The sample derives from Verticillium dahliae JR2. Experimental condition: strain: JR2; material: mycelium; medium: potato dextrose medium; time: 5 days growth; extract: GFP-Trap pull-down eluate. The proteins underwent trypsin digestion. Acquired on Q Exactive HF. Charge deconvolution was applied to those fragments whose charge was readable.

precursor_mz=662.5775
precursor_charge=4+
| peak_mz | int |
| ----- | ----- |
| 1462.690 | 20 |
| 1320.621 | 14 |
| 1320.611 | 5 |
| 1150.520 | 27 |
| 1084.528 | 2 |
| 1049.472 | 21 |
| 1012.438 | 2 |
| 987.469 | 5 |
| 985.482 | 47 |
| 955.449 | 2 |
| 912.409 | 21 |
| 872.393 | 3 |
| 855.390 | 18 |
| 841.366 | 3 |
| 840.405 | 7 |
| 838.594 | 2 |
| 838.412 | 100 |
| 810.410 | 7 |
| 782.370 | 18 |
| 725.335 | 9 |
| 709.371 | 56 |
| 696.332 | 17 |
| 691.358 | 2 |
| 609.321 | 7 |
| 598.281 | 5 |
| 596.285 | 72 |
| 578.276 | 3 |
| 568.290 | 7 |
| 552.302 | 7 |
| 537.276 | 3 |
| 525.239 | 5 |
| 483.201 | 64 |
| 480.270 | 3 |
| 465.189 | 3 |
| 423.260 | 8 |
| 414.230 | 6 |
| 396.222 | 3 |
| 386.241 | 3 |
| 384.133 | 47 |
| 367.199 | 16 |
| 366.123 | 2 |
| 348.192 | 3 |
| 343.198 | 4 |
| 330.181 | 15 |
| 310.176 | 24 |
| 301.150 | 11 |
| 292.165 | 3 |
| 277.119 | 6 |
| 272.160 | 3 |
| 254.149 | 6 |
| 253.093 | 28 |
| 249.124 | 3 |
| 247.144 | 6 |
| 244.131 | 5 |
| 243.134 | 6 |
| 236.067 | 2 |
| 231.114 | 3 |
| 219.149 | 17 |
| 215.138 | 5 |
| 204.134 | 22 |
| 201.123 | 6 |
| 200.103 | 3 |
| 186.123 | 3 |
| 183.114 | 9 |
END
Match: DHMVLLEFVTAAGITHGMDE[Carbamidomethyl]LYK (confidence 0.20) / DHMVLLEFVTAAGITHGMD[Carbamidomethyl]ELYK (confidence 0.20) / DHMVLLEFVTAAGITH[Carbamidomethyl]GMDELYK (confidence 0.15) / DHMVLLEFVTAAGITHGM[Carbamidomethyl]DELYK (confidence 0.15)
Matched peaks, taking the likeliest candidate: internal VT-H2O (183.114) | internal AAG (200.103) | internal VT (201.123) | internal IT (215.138) | internal FV-CO (219.149) | internal MV (231.114) | internal LE (243.134) | internal TAA (244.131) | internal FV (247.144) | internal EF-CO (249.124) | b2 (253.093) | internal VTA-H2O (254.149) | internal VTA (272.160) | internal EF (277.119) | y2-H2O (292.165) | internal TAAG (301.150) | y2 (310.176) | internal FVT-H2O (330.181) | internal VTAA (343.198) | internal FVT (348.192) | b3-H2O (366.123) | b3 (384.133) | y3 (423.260) | b4-H2O (465.189) | b4 (483.201) | y8(2+) (525.239) | a5 (568.290) | b5-H2O (578.276) | b5 (596.285) | y4 (609.321) | b6-H2O (691.358) | y12(2+) (696.332) | b6 (709.371) | y14(2+) (782.370) | b7 (838.412) | y6 (855.390) | y7 (912.409) | b8 (985.482) | y8 (1049.472) | y9 (1150.520) | y11 (1320.621) | y13 (1462.690)